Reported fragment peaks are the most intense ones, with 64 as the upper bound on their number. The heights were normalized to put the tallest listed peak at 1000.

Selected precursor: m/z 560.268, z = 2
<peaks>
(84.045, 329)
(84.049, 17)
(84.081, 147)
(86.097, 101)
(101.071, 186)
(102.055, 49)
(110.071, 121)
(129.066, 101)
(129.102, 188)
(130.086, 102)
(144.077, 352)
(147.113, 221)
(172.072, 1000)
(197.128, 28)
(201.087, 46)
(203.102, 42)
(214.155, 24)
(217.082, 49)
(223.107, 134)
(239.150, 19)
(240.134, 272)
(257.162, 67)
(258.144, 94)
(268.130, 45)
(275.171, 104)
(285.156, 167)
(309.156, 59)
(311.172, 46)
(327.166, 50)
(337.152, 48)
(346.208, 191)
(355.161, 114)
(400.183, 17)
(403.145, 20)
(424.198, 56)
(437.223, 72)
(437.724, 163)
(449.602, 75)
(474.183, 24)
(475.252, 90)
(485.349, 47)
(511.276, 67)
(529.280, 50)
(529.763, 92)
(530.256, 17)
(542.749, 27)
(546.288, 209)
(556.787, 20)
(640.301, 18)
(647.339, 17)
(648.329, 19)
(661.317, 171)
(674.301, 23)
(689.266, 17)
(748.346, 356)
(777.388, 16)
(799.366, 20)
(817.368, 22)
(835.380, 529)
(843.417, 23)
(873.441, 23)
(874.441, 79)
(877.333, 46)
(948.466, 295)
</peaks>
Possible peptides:
1. (carb)-QLSSDAEAQK (0.99)
Chemical formula: C44H74N14O20
Calculated mass: 1118.5204 Da
Intensity explained: 72%
Bonds covered: 9 of 9
Source protein: TP53-binding protein 1 (TP53BP1, Q12888)
Organism: Homo sapiens
Precursor neutral mass: 1118.521 Da
Order not shown by the fragments: none
What each peak is:
- 84.045: imm E-H2O
- 84.081: imm K-NH3
- 86.097: imm L/I
- 101.071: imm Q
- 102.055: imm E
- 129.102: y1-H2O
- 130.086: y1-NH3
- 144.077: a1
- 147.113: y1
- 172.072: b1
- 201.087: int(AE)
- 257.162: a2
- 258.144: y2-NH3
- 268.130: b2-NH3
- 275.171: y2
- 285.156: b2
- 346.208: y3
- 355.161: b3-NH3
- 400.183: int(AEAQ)
- 403.145: int(SDAE)
- 475.252: y4
- 546.288: y5
- 661.317: y6
- 748.346: y7
- 817.368: y8-H2O
- 835.380: y8
- 948.466: y9

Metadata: Origin (species): Homo sapiens. Sample conditions: strain: U2OS; treatment: untreated; time: 0 h; extract: His10-SUMO-2 conjugate purification (denaturing). Protease used: trypsin. Fragmentation by HCD.